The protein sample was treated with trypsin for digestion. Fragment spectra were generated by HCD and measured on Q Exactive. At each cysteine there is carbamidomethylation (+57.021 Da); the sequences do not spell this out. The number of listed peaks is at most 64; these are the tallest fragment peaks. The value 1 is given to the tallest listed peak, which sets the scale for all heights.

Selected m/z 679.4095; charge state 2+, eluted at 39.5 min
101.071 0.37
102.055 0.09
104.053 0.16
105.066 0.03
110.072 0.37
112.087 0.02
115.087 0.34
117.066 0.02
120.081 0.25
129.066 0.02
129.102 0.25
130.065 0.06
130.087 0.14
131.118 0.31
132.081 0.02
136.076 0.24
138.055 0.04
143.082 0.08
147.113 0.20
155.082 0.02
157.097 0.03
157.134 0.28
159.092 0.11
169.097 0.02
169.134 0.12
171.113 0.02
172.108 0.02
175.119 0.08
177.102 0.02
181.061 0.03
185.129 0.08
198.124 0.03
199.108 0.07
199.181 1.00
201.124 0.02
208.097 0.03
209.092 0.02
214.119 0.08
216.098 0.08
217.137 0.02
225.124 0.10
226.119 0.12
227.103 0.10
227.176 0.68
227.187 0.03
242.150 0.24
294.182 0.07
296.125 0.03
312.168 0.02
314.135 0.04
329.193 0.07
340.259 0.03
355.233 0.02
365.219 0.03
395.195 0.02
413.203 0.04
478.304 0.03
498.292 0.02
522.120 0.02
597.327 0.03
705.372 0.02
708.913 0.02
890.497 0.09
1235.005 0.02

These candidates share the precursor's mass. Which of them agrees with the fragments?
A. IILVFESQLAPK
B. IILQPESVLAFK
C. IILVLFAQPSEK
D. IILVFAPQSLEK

B
Matched b and y ions per candidate: 3 for A, 7 for B, 3 for C and 3 for D.

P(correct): 99%
Matched peaks: 199.181 is a2 | 227.176 is b2 | 101.071 is imm. Q | 120.081 is imm. F | 129.102 is y1-H2O | 147.113 is y1 | 130.087 is y1-NH3 | 890.497 is y8 | 102.055 is imm. E | 294.182 is y2 | 413.203 is internal PESV | 314.135 is internal PES | 340.259 is b3 | 365.219 is y3 | 296.125 is internal PES-H2O | 478.304 is y4 | 597.327 is internal PESVLA | 355.233 is internal ILQ